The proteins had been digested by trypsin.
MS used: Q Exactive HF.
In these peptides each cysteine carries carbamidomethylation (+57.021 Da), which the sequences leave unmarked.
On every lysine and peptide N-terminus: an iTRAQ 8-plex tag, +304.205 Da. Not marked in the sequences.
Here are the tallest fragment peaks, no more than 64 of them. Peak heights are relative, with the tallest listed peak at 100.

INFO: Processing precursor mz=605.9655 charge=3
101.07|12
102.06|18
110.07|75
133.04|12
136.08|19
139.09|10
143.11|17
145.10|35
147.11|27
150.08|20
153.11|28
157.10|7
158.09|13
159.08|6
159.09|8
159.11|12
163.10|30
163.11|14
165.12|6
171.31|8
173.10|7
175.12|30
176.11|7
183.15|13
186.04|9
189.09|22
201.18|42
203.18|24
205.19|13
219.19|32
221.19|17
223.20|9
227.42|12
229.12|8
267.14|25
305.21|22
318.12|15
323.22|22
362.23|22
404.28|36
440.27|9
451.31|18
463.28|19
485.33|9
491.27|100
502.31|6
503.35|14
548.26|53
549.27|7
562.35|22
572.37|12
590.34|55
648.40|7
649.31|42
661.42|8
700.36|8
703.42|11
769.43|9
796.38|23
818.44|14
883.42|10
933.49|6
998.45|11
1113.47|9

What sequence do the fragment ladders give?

In neutral form, the 3+ precursor at m/z 605.9655 has a mass of 1814.875 Da.

From the C-terminus, the y series, with water plus one proton (19.018) as its origin:
y1 175.12: +156.10 = R
y 548.26: +373.14 = unidentified residues
y 649.31: +101.05 = T
y 796.38: +147.07 = F
y 883.42: +87.04 = S
y 998.45: +115.03 = possibly D
y 1113.47: +115.02 = D
Last y -> MH+ (whole peptide): 702.41 = unidentified residues

b ladder as read from the N-terminus, with a proton (1.007) as the base:
b1 362.23: +361.22 = G with the terminal +304.21
b2 491.27: +129.04 = E
b3 590.34: +99.07 = V
b4 703.42: +113.08 = L/I
b5 818.44: +115.02 = D
b 933.49: +115.05 = unidentified residues

Together the steps give GEVLD{115.05}SFT{373.14}R, with each open stretch written as its mass. Leu and Ile weigh the same, so both are written L.

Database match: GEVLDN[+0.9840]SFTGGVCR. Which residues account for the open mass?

N[+0.9840] weighs 115.027, for the gap of 115.05.
GGVC[+57.0215] weighs 373.142, for the gap of 373.14.
The whole peptide comes to 1814.878 Da, against 1814.875 measured.

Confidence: 0.99
Peak assignments:
102.06 E immonium
133.04 C(cam) immonium
158.09 y1-17
175.12 y1
305.21 cleaved tag
318.12 y2-17
362.23 b1
463.28 a2
491.27 b2
548.26 y5
562.35 a3
590.34 b3
649.31 y6
703.42 b4
796.38 y7
818.44 b5
883.42 y8
933.49 b6
998.45 y9
1113.47 y10